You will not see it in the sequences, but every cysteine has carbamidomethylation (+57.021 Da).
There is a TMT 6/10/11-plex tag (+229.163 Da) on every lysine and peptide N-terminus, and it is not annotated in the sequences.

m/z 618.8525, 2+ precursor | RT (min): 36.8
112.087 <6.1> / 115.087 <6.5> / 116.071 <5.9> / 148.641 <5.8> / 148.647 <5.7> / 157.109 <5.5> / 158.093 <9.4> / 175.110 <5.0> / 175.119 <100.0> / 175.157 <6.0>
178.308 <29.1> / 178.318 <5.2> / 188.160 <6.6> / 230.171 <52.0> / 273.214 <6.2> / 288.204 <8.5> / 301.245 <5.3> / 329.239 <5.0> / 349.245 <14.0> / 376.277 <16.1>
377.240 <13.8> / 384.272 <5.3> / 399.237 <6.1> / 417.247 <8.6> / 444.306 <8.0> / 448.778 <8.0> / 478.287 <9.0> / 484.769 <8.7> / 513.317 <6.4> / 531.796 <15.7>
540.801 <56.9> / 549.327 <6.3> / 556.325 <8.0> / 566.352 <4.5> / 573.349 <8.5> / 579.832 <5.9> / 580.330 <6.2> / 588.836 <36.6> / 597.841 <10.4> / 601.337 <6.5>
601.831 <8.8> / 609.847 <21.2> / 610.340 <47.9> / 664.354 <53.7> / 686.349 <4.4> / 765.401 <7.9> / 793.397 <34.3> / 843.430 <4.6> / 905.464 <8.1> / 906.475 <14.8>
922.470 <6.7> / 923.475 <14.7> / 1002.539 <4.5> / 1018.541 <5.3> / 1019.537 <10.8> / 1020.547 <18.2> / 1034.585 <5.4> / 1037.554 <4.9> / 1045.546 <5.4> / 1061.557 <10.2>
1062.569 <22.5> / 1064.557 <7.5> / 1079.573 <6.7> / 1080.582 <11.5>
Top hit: FTADELRR
Match confidence: 99%
PTMs: only the fixed ones | Chemical formula: C51[13C]4H90N15[15N]O16 | Calculated mass: 1235.6825 Da | Precursor mass error: +6.4 ppm | Bonds covered: 7 of 7 | Protein match: Elongation factor 2 (LOS1, Q9ASR1) | Residues: 4-11 | Taxon: Arabidopsis thaliana | Measured neutral mass: 1235.690 Da
Assigned peaks: 112.087 (immonium R-NH3), 157.109 (y1-H2O), 158.093 (y1-NH3), 175.119 (y1), 230.171 (whole tag), 349.245 (a1), 377.240 (b1), 399.237 (internal ELR), 444.306 (y3), 478.287 (b2), 531.796 (b7++), 549.327 (b3), 556.325 (y4-NH3), 573.349 (y4), 609.847 (precursor-H2O++), 610.340 (precursor-NH3++), 664.354 (b4), 765.401 (a5), 793.397 (b5), 843.430 (y7-NH3), 906.475 (b6)

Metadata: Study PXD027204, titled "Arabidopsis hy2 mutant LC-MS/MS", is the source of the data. Source species: Arabidopsis thaliana. Proteins were digested with trypsin. Acquisition details: instrument Orbitrap Fusion Lumos, fragmentation HCD.